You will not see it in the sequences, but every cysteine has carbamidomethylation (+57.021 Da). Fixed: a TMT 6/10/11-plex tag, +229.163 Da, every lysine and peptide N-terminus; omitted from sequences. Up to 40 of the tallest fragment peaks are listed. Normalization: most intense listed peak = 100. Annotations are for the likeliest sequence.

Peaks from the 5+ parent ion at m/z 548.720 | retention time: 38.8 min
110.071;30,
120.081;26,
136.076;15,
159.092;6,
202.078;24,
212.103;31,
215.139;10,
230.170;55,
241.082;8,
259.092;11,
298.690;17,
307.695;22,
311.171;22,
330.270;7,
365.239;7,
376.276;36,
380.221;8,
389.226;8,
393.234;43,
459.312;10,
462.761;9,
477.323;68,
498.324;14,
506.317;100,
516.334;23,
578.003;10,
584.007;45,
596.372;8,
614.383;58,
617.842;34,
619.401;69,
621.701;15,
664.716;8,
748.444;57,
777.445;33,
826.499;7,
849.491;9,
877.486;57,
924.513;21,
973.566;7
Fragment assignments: 376.276 y1, 477.323 y2, 614.383 y3, 307.695 y3^2, 777.445 y4, 389.226 y4^2, 924.513 y5, 462.761 y5^2, 617.842 y8^2, 584.007 y11^3, 621.701 y12^3, 664.716 y13^3, 393.234 b1, 506.317 b2, 619.401 b3, 748.444 b4, 877.486 b5, 459.312 y2-H2O, 596.372 y3-H2O, 298.690 y3-H2O^2, 380.221 y4-H2O^2, 365.239 a1, 849.491 a5, 212.103 int(PN), 241.082 int(EE-H2O), 259.092 int(EE), 311.171 int(PNV), 498.324 int(GTK-H2O), 516.334 int(GTK), 110.071 immonium H, 120.081 immonium F, 136.076 immonium Y, 230.170 tag ion
Possible peptides:
1. YLLEEIGTKPNVFYHTK, confident, 99%
Mods: only the fixed ones
Elemental formula: C121[13C]12H206N25[15N]3O33

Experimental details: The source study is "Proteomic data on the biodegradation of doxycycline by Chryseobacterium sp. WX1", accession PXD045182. Species of origin: Chryseobacterium sp. P567. Sample conditions: strain: WX1; material: cells; time: 24 h; medium: doxycycline degradation medium. The proteins had been digested by trypsin. Instrument and fragmentation method: Orbitrap Exploris 480, HCD.